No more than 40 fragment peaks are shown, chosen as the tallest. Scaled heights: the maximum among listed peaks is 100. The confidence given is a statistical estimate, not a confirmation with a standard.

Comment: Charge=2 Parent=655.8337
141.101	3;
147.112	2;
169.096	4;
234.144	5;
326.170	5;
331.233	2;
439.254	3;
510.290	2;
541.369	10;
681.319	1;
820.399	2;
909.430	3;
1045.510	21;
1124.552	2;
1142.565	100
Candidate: PAPPQTEQVESK, high
Mods: none | Formula: C56H91N15O21 | Error: +1.1 ppm | Share of listed intensity explained: 85% | Backbone bonds with an ion: 5 of 11 | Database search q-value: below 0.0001 | From protein: WD repeat-containing protein 43 (WDR43, Q15061) | Position in protein: 417-428 | Order taken from the database: P1-A2, P4-Q5, T6-E10
Peak labels: 141.101 is a(2) | 147.112 is y(1) | 169.096 is b(2) | 234.144 is y(2) | 681.319 is int PPQTEQ | 820.399 is y(7) | 1045.510 is y(9) | 1124.552 is y(10)-H2O | 1142.565 is y(10)

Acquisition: Sample source (organism): Homo sapiens. The study develops a BioID proximity-labelling design for endogenous p53 in which a T2A-BirA* module is knocked into the TP53 locus and a base editor converts T2A cleavage into a p53-BirA* fusion, giving isogenic control and bait populations. Endogenous-design samples are compared with forced overexpression of p53-BirA* and parental controls by label-free quantification after doxorubicin treatment, in biological triplicate. Experimental condition: strain: HCT116; material: cells; treatment: doxorubicin and biotin; dose: doxorubicin 1 µM; biotin 50 µM; time: 24 h; medium: McCoy's 5A with dialyzed FBS; extract: streptavidin enrichment of biotinylated proteins. The protease here was trypsin. Which instrument? Q Exactive. Fragments with a clear isotope pattern were recalculated as singly charged ions.